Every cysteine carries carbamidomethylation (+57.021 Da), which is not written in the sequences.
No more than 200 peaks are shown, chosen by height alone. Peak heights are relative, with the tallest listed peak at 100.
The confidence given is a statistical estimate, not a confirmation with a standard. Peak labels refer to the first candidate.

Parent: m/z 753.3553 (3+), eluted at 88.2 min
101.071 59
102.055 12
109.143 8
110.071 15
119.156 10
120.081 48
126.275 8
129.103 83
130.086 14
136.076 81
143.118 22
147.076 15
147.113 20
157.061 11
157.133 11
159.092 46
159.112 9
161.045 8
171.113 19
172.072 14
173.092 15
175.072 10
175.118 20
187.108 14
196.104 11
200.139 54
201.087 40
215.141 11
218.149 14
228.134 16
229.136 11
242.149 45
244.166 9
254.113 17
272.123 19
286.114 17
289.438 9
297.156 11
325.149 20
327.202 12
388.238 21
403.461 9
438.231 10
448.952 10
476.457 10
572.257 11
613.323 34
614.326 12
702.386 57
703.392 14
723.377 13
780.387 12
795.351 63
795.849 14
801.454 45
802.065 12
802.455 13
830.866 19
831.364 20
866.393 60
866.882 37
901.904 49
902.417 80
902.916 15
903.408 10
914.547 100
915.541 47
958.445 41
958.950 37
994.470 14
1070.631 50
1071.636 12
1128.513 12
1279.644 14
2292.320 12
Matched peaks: 175.118 (y1), 388.238 (y3), 795.351 (y14^2), 830.866 (y15^2), 866.393 (y16^2), 901.904 (y17^2), 958.445 (y18^2), 201.087 (b2), 272.123 (b3), 254.113 (b3-H2O), 325.149 (b4-H2O), 438.231 (b5-H2O), 102.055 (a1), 173.092 (a2), 228.134 (int. AGV), 327.202 (int. AAAL), 795.849 (y14^2+i), 831.364 (y15^2+i), 958.950 (y18^2+i)
Possible identities:
#1 EAAALAAAGVALEDEEEDDGRR (good)
Modified residues: none | Protein match: Protein DENND6A (Dennd6a, Q8BH65) | Residues: 26-47 | Species: Mus musculus | Neutral mass: 2257.044 Da | Residues the ladder does not order: E1-A2, G9-D19, G20-R21
Looks chimeric with: NGNFGVLVATNVAAR [z=2] - 172.072 (b2), 286.114 (b3), 702.386 (y7), 801.454 (y8), 1070.631 (y11)

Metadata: Organism(s): Mus musculus. Experimental condition: strain: E14 embryonic stem cells; material: nuclear extract; genotype: endogenous N-terminal FLAG-HA-tagged Kat6b; treatment: FLAG affinity purification, bait KAT6B; extract: anti-FLAG pull-down eluate, in-gel trypsin digest. Protease for the digest: trypsin. Spectra were recorded on Orbitrap Fusion Lumos using HCD fragmentation.